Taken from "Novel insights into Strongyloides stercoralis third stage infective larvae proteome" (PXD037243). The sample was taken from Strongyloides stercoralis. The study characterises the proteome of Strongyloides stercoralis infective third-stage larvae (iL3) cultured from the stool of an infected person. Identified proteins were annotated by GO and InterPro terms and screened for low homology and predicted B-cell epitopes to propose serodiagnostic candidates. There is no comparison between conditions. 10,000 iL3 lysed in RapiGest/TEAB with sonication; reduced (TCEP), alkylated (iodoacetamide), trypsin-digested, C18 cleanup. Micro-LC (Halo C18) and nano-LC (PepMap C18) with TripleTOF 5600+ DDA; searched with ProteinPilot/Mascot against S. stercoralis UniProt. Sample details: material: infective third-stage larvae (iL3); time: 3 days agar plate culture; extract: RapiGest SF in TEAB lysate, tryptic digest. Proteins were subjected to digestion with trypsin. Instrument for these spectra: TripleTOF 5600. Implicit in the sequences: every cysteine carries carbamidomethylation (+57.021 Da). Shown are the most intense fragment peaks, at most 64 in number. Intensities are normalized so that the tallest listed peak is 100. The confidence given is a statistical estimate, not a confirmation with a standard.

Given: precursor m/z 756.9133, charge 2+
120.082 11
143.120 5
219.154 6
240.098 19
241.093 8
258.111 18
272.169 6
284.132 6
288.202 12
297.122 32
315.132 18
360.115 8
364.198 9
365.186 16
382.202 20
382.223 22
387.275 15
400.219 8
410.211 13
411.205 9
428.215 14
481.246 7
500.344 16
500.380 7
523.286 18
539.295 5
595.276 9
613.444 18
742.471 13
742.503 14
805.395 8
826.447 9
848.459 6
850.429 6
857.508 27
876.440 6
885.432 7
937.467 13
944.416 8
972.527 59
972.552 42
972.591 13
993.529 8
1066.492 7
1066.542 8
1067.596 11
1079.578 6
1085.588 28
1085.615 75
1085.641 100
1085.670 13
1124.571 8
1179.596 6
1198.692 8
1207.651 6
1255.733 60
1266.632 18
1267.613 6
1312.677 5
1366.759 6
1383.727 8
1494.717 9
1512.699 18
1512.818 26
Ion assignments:
288.20,y2 +LR
387.28,y3 +V
613.44,y5 +IL
742.47,y6 +E
857.51,y7 +D
972.53,y8 +D
1085.62,y9 +L
1198.69,y10 +I
1255.73,y11 +G
258.11,b2 +EQ
315.13,b3 +G
428.22,b4 +I
1067.60,y9-H2O
1366.76,y12-NH3
240.10,b2-H2O
297.12,b3-H2O
410.21,b4-H2O
523.29,b5-H2O
400.22,a4
1512.82,prec
Leading candidate: EQGILDDEILVLR (very strong, 99%)
Mass error: -4.9 ppm | Order taken from the database: E1-Q2, L12-R13